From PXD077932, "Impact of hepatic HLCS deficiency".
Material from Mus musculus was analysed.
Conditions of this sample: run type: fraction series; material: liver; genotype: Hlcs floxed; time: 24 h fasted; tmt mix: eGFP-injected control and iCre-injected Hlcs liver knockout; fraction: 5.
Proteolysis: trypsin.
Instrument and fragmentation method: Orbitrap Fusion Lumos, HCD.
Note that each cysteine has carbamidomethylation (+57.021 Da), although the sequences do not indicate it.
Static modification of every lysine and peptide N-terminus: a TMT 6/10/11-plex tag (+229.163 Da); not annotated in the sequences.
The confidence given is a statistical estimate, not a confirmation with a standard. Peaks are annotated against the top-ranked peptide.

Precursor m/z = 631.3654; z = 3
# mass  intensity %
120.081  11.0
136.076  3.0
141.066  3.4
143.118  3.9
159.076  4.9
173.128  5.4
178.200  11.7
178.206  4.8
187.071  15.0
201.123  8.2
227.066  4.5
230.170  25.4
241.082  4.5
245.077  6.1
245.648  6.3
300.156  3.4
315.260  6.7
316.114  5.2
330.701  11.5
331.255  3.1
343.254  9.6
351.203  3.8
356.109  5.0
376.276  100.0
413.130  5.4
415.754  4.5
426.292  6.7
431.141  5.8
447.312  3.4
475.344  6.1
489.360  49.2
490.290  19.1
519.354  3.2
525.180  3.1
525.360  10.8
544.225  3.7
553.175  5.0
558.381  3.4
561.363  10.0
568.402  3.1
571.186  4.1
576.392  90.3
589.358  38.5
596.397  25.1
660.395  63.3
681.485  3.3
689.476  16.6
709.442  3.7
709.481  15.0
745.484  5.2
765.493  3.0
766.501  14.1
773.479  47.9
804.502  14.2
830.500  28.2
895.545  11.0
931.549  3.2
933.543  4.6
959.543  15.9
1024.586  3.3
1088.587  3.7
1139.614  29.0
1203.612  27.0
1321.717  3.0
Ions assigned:
* 159.076 = int GE-CO
* 173.128 = int LS-CO
* 187.071 = int GE
* 201.123 = int LS
* 227.066 = int ED-H2O
* 230.170 = intact tag
* 245.077 = int ED
* 300.156 = int LGE
* 315.260 = a1
* 316.114 = int GEE
* 343.254 = b1
* 376.276 = y1
* 426.292 = b2-CH4SO
* 431.141 = int GEED
* 489.360 = y2
* 490.290 = b2
* 525.360 = b3-CH4SO
* 558.381 = y3-H2O
* 561.363 = a3
* 576.392 = y3
* 589.358 = b3
* 596.397 = b4-CH4SO
* 660.395 = b4
* 689.476 = y4
* 709.481 = b5-CH4SO
* 745.484 = a5
* 766.501 = b6-CH4SO
* 773.479 = b5
* 804.502 = y5
* 830.500 = b6
* 895.545 = b7-CH4SO
* 931.549 = a7
* 933.543 = y6
* 959.543 = b7
* 1024.586 = b8-CH4SO
* 1088.587 = b8
* 1139.614 = b9-CH4SO
* 1203.612 = b9
Candidates, best first:
#1 IM[+15.9949]VALGEEDLSIK: confident, 99%
Mods: oxidation on M2 | Chemical formula: C78[13C]8H148N16[15N]2O26S | Precursor error: +0.1 ppm | Matched intensity: 86% | Backbone bonds with an ion: 12 of 12 | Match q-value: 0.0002 | Protein match: [Pyruvate dehydrogenase (acetyl-transferring)] kinase isozyme 2, mitochondrial (Pdk2, Q9JK42) | Organism: Mus musculus | Order not fixed by the main ion series: none